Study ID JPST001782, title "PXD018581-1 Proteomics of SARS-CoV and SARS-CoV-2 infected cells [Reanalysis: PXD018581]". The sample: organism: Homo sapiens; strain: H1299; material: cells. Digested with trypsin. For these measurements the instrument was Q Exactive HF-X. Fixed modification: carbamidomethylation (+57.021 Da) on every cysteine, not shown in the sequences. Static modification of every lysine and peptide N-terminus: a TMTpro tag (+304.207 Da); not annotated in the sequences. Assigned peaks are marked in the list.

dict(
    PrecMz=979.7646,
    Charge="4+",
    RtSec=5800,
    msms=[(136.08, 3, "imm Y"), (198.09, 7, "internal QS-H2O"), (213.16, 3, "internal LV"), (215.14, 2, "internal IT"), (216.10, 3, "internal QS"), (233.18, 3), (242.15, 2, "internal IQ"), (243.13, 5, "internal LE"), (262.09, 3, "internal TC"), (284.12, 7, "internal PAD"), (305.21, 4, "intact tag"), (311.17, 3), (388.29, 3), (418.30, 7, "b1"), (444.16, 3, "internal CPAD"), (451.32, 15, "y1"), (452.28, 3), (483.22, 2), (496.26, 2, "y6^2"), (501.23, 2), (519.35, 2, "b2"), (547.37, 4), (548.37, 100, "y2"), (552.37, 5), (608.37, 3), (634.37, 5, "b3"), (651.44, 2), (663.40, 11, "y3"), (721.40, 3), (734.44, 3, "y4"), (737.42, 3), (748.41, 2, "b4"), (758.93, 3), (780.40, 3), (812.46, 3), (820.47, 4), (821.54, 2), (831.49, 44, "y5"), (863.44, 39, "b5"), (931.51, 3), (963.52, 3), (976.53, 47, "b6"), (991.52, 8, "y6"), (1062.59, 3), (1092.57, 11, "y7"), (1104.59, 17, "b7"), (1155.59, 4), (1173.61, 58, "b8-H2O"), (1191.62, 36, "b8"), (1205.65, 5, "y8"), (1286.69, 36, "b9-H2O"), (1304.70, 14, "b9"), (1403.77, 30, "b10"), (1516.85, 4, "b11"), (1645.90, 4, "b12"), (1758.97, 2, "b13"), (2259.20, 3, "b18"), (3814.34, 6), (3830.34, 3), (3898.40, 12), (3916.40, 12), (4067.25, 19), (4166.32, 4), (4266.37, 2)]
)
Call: ITDNDIQSLVLEIEGTNVSTTYITCPADPK - confident
Modified residues: only the fixed ones
Error: -0.7 ppm
Intensity explained: 82%
Cleavages seen: 22 of 29
Precursor neutral mass: 3915.029 Da
Order not fixed by the main ion series: E14-V18, S19-Y22